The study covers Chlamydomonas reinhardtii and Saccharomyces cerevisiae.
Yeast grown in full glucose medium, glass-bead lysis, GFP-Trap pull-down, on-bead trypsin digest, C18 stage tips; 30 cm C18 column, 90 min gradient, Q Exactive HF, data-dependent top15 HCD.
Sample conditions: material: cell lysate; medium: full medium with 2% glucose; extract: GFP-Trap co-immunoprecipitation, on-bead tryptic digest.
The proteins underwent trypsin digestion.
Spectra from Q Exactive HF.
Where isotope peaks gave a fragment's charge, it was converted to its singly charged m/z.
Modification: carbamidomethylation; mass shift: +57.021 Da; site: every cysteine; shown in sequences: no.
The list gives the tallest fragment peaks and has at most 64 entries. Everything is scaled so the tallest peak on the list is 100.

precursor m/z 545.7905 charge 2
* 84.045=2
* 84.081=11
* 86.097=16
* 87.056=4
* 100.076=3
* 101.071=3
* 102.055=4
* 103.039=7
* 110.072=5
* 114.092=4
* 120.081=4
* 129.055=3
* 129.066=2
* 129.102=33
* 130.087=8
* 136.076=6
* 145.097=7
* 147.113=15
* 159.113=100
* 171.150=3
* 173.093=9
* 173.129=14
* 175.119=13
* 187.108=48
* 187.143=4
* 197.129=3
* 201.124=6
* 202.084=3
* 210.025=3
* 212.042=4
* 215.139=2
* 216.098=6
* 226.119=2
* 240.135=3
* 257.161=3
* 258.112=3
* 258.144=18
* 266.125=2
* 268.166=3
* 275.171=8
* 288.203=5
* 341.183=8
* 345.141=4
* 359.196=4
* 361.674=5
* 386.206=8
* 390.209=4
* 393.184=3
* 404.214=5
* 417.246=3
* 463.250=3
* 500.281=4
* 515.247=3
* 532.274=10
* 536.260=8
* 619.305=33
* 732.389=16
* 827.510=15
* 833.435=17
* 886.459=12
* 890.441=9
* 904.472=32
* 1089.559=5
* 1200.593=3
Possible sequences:
1. SVATISQEQK, probability 0.99
Modifications: none
Calculated mass: 1089.5666 Da
Share of listed intensity explained: 77%
From protein: Chorismate synthase ARO2 (ARO2, P28777)
Protein positions: 312-321
Order taken from the database: S1-V2
Explained peaks: [(159.113, "a2"), (187.108, "b2"), (129.102, "y1-18"), (619.305, "y5"), (904.472, "y8"), (258.144, "b3"), (833.435, "y7"), (732.389, "y6"), (86.097, "immonium L/I"), (147.113, "y1"), (173.129, "IS-28 internal"), (886.459, "y8-18"), (84.081, "immonium K-17"), (532.274, "y4"), (173.093, "AT internal"), (130.087, "y1-17"), (341.183, "b4-18"), (386.206, "y3-18"), (275.171, "y2"), (145.097, "AT-28 internal"), (201.124, "IS internal"), (216.098, "SQ internal"), (404.214, "y3"), (187.143, "TI-28 internal"), (345.141, "SQE internal"), (359.196, "b4"), (102.055, "immonium E"), (515.247, "y4-17"), (101.071, "immonium Q"), (197.129, "TI-18 internal"), (257.161, "y2-18"), (240.135, "b3-18"), (84.045, "immonium E-18"), (215.139, "TI internal")]